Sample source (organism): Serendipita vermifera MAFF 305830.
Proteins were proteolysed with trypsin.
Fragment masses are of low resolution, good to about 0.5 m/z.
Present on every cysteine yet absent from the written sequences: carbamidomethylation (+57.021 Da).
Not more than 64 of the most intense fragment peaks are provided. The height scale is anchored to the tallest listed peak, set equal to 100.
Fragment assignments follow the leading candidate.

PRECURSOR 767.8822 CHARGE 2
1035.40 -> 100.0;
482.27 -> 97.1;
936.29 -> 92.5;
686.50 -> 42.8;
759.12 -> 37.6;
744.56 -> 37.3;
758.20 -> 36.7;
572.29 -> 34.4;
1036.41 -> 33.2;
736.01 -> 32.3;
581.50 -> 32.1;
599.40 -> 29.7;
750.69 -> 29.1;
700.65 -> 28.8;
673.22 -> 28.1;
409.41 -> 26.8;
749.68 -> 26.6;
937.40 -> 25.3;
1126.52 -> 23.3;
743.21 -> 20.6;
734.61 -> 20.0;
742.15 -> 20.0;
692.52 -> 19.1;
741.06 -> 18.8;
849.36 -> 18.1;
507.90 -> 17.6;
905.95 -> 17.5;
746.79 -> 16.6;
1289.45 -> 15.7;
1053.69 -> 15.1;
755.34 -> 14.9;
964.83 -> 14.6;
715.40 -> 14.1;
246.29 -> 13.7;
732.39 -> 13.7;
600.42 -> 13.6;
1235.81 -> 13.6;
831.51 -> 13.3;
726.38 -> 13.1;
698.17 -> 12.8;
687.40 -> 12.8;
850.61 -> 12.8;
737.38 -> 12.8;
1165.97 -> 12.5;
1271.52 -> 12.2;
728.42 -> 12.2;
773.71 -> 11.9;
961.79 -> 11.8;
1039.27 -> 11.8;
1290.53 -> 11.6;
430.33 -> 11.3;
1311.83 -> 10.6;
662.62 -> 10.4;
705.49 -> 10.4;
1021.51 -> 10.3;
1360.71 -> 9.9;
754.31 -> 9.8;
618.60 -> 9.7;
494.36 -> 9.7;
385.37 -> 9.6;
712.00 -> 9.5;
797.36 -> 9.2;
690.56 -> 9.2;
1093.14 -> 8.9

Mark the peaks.
| m/z | ion |
|---|---|
| 246.29 | y2 |
| 409.41 | y3 |
| 572.29 | y4 |
| 686.50 | y5 |
| 936.29 | y7 |
| 1035.40 | y8 |
| 1235.81 | y10 |
| 618.60 | y10++ |
| 599.40 | b6 |
| 849.36 | b8 |
| 1126.52 | b10 |
| 1289.45 | b11 |
| 1360.71 | b12 |
| 755.34 | y6-H2O |
| 482.27 | b5-H2O |
| 831.51 | b8-H2O |
| 1271.52 | b11-H2O |
| 759.12 | prec-H2O++ |
| 600.42 | b6 M+1 |
| 687.40 | y5 M+1 |
| 937.40 | y7 M+1 |
| 1036.41 | y8 M+1 |
| 1290.53 | b11 M+1 |

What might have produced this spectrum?
DALTVVYSNYYAR
P(correct): 0.99
Other candidates: -

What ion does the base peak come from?
The identity of the m/z 1035.40 peak is y8: the last 8 residues (VYSNYYAR), charge 1+.

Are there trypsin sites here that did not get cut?
None present.

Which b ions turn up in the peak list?
b6, b8, b10, b11 and b12.